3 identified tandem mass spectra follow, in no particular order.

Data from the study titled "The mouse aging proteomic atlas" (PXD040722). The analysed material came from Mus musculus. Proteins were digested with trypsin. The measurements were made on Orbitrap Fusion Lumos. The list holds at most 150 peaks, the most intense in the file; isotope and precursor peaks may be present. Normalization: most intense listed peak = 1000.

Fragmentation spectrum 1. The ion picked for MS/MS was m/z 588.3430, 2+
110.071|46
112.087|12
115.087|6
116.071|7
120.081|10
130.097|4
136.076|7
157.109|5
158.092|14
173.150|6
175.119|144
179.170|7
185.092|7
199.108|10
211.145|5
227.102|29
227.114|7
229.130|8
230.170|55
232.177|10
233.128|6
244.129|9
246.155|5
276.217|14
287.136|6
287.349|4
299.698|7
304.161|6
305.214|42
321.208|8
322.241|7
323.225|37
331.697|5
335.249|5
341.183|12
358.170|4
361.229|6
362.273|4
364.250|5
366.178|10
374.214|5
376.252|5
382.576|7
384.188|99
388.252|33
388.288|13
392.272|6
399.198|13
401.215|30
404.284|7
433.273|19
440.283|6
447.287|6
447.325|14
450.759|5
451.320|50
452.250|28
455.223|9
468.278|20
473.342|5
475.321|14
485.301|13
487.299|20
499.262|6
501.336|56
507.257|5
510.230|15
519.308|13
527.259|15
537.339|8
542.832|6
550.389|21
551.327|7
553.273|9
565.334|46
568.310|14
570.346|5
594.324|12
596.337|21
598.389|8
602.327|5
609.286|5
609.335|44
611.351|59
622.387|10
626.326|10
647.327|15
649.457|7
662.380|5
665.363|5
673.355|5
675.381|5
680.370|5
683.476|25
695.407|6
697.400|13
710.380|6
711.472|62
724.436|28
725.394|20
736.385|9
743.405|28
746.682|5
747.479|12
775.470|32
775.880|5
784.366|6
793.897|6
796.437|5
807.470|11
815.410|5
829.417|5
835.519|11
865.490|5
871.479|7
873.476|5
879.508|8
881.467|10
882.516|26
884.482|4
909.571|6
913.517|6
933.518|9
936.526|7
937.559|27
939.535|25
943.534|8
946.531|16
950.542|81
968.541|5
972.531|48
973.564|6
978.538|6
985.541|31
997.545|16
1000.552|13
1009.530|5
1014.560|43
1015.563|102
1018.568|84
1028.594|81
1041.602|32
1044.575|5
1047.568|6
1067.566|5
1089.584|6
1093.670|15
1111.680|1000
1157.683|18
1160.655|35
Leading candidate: (tmtpro)-M(ox)LPLPER
Reliability: very strong
Could also be: n/a
What each peak is: 175.12 = y1 +R, 304.16 = y2 +E, 401.22 = y3 +P, 611.35 = y5 +PL, 724.44 = y6 +L, 452.25 = b1 +(tmtpro)-M(ox), 565.33 = b2 +L, 662.38 = b3 +P, 775.47 = b4 +L, 157.11 = y1-H2O, 158.09 = y1-NH3, 287.14 = y2-NH3, 384.19 = y3-NH3, 594.32 = y5-NH3, 501.34 = b2-CH4SO, 598.39 = b3-CH4SO, 711.47 = b4-CH4SO, 537.34 = a2, 747.48 = a4, 112.09 = imm R-NH3, 305.21 = whole tag

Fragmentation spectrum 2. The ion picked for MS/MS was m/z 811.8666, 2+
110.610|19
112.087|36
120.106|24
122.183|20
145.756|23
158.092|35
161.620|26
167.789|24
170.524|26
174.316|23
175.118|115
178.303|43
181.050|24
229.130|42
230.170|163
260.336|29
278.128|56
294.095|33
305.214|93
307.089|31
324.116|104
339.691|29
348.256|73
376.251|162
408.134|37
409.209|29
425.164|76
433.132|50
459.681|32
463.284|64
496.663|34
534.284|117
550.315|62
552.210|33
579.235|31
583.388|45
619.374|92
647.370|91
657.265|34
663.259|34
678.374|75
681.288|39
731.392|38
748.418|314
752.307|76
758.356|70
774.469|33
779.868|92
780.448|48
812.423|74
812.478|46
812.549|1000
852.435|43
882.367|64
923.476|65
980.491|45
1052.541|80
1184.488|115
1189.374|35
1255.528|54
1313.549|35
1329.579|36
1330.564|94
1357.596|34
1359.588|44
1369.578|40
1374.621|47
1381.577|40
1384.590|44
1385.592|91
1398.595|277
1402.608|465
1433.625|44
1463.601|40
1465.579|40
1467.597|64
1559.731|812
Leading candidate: [+304.2071]-ASSQSSAGAM[+15.9949]TC[+45.9877]R
Reliability: strong
Could also be: n/a
What each peak is: 175.12 = y1 +R, 324.12 = y2 +C[+45.9877], 425.16 = y3 +T, 376.25 = b1 +[+304.2071]-A, 463.28 = b2 +S, 550.32 = b3 +S, 678.37 = b4 +Q, 852.44 = b6 +SS, 923.48 = b7 +A, 980.49 = b8 +G, 158.09 = y1-NH3, 307.09 = y2-NH3, 408.13 = y3-NH3, 579.24 = y5-CH4SO, 348.26 = a1, 779.87 = precursor-CH4SO^2+, 112.09 = imm R-NH3, 305.21 = whole tag

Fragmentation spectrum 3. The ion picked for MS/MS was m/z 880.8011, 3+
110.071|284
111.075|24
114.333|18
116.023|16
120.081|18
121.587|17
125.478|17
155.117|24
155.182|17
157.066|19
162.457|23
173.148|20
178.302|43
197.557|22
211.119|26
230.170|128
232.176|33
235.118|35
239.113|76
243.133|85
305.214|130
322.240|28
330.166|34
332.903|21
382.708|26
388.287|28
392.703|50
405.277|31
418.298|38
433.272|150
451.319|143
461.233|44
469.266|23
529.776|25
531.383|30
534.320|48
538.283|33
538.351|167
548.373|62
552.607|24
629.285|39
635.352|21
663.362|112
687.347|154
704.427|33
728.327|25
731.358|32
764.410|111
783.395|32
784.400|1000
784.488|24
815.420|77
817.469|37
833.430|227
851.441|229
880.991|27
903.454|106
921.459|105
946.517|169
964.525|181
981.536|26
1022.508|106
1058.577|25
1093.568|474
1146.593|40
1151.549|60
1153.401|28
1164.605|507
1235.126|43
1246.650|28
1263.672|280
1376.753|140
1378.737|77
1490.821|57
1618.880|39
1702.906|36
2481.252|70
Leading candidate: [+304.2071]-QTETSLEAVLLETHPC[+45.9877]SK[+304.2071]
Reliability: strong
Could also be: n/a
What each peak is: 451.32 = y1 +K[+304.2071], 538.35 = y2 +S, 687.35 = y3 +C[+45.9877], 784.40 = y4 +P, 392.70 = y4^2+, 921.46 = y5 +H, 461.23 = y5^2+, 1022.51 = y6 +T, 1151.55 = y7 +E, 433.27 = b1 +[+304.2071]-Q, 534.32 = b2 +T, 663.36 = b3 +E, 764.41 = b4 +T, 851.44 = b5 +S, 964.53 = b6 +L, 1093.57 = b7 +E, 1164.61 = b8 +A, 1263.67 = b9 +V, 1376.75 = b10 +L, 1618.88 = b12 +LE, 903.45 = y5-H2O, 833.43 = b5-H2O, 946.52 = b6-H2O, 1146.59 = b8-H2O, 1246.65 = b9-NH3, 1702.91 = b13-NH3, 405.28 = a1, 211.12 = int. TH-CO, 235.12 = int. HP, 239.11 = int. TH, 243.13 = int. LE, 330.17 = int. SLE, 110.07 = imm H, 305.21 = whole tag, 111.08 = imm H iso1